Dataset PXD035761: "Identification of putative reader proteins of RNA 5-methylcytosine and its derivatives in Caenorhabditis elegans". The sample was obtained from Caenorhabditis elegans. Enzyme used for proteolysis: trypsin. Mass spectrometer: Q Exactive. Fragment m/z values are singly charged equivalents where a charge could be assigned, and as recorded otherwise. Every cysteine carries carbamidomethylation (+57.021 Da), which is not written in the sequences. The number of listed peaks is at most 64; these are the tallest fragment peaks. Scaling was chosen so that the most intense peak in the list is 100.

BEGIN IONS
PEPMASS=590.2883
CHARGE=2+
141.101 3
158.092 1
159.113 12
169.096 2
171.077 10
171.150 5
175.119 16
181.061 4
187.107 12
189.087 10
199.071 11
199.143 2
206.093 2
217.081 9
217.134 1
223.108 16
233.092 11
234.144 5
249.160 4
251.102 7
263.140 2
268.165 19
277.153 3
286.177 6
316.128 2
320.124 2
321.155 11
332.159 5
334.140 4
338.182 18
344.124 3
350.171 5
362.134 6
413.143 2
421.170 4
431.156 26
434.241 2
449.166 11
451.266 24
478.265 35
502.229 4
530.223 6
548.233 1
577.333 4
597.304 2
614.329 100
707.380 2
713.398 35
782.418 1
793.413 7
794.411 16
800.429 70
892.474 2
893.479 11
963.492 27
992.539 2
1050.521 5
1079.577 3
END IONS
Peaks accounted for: 175.119 [y1]; 338.182 [y2]; 451.266 [y3]; 614.329 [y4]; 713.398 [y5]; 800.429 [y6]; 963.492 [y7]; 1050.521 [y8]; 217.081 [b2]; 158.092 [y1-NH3]; 321.155 [y2-NH3]; 434.241 [y3-NH3]; 597.304 [y4-NH3]; 782.418 [y6-H2O]; 199.071 [b2-H2O]; 362.134 [b3-H2O]; 449.166 [b4-H2O]; 548.233 [b5-H2O]; 189.087 [a2]; 159.113 [internal SV-CO]; 169.096 [internal SV-H2O]; 187.107 [internal SV]; 223.108 [internal SY-CO]; 233.092 [internal SY-H2O]; 249.160 [internal YI-CO]; 251.102 [internal SY]; 263.140 [internal VY]; 277.153 [internal YI]; 332.159 [internal YSV-H2O]; 350.171 [internal YSV]
Likeliest peptide: ESYSVYIYR (prob. 0.99)
Molecular formula: C55H78N12O17
Theoretical neutral mass: 1178.5608 Da
Backbone bonds with an ion: 8 of 8
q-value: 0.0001
Measured neutral mass: 1178.562 Da
Order taken from the database: none